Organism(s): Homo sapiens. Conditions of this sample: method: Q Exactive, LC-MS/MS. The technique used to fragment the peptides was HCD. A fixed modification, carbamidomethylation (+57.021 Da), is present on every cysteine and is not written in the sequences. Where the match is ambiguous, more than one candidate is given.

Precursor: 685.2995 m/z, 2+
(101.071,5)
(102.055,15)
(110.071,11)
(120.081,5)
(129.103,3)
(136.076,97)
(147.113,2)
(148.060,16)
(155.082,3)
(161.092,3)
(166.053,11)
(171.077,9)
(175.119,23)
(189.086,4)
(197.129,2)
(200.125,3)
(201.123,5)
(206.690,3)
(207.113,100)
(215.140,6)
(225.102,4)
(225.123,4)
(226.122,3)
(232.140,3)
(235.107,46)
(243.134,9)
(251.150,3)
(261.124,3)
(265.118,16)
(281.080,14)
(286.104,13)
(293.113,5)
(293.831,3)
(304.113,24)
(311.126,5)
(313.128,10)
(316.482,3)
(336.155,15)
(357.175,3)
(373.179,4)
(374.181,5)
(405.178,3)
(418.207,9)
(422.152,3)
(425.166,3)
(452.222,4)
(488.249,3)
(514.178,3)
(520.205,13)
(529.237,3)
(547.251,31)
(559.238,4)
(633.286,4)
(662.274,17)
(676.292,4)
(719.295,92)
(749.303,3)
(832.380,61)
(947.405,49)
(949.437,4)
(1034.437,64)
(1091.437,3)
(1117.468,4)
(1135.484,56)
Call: AYTSDLGDENER [0.99]
Modifications: none
Chemical formula: C55H84N16O25
Explained intensity: 81%
Protein: Serine hydrolase RBBP9 (RBBP9, O75884)
Protein's organism: Homo sapiens
Measured neutral mass: 1368.584 Da
Residues the ladder does not order: A1-Y2, N10-E11
What each peak is:
mz,ion
207.113,a(2)
136.076,immonium Y
719.295,y(6)
1034.437,y(9)
832.380,y(7)
1135.484,y(10)
947.405,y(8)
235.107,b(2)
547.251,y(4)
304.113,int(TSD)
175.119,y(1)
662.274,y(5)
265.118,int(YT)
336.155,b(3)
102.055,immonium E
286.104,int(TSD-H2O)
520.205,b(5)-H2O
418.207,y(3)
171.077,int(TS-H2O)
1117.468,y(10)-H2O
676.292,parent-H2O 2+
559.238,y(10)-H2O 2+
633.286,b(6)-H2O
189.086,int(TS)
161.092,int(TS-CO)
405.178,b(4)-H2O
529.237,y(4)-H2O